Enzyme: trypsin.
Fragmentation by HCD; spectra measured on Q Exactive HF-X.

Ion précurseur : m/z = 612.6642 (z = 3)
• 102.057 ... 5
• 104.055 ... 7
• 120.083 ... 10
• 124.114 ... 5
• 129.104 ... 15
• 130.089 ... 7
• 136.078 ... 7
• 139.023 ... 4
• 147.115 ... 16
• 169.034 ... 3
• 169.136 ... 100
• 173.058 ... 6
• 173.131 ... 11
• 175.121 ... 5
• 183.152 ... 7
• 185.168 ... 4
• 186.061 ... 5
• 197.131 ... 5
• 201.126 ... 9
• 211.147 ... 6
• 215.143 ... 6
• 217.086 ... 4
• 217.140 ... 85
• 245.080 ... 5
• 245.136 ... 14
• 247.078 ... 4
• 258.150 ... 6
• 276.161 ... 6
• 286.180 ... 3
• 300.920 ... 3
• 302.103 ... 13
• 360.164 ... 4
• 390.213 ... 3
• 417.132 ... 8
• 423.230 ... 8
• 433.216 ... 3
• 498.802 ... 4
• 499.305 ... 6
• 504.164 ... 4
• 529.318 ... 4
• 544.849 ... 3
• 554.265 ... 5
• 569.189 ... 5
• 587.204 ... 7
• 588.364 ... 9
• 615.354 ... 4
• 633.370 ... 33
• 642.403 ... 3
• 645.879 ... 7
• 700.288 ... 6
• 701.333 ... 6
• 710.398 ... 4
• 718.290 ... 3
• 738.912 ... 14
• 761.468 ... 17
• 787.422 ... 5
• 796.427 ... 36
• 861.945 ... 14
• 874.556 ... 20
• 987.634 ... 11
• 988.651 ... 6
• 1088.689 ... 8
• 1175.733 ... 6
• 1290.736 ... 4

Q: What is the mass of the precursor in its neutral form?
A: Take the m/z, subtract 1.00728, multiply what remains by 3, and you get 1834.971 Da.

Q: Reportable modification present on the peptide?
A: Yes, the following: deamidation on N3.

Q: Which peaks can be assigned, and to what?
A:
217.140 a2
796.427 y14^2+
633.370 y5
874.556 y7
761.468 y6
147.115 y1
129.104 y1-18
245.136 b2
861.945 y15^2+
738.912 y13^2+
302.103 int N[Deamidated]GE
987.634 y8
120.083 imm. F
588.364 y10^2+
1088.689 y9
423.230 y3
417.132 int N[Deamidated]GED
104.055 imm. M
130.089 y1-17
645.879 y11^2+
183.152 int PL-28
276.161 y2
215.143 int TI
211.147 int PL
258.150 y2-18
173.058 int N[Deamidated]G
787.422 y14-18^2+
102.057 imm. E
197.131 int TI-18
245.080 int ED
710.398 y12^2+
360.164 b3
615.354 y5-18
217.086 int ED-28
247.078 int MN[Deamidated]
544.849 y9^2+

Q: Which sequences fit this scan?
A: LMN[Deamidated]GEDSTIIKPLFEK (99%)

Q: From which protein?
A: Putative tetratricopeptide repeat family protein (YrrB) (BTBSAS_110055, A0A2X0QDH7, Brochothrix thermosphacta), residues 182 to 197 (other genes whose proteins hold it: 1).

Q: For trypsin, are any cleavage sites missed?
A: None were missed.

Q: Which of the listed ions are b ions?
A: b2 and b3.

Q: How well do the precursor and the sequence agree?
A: The theoretical value, m/z 612.6535, yields a relative error of +17.5 ppm.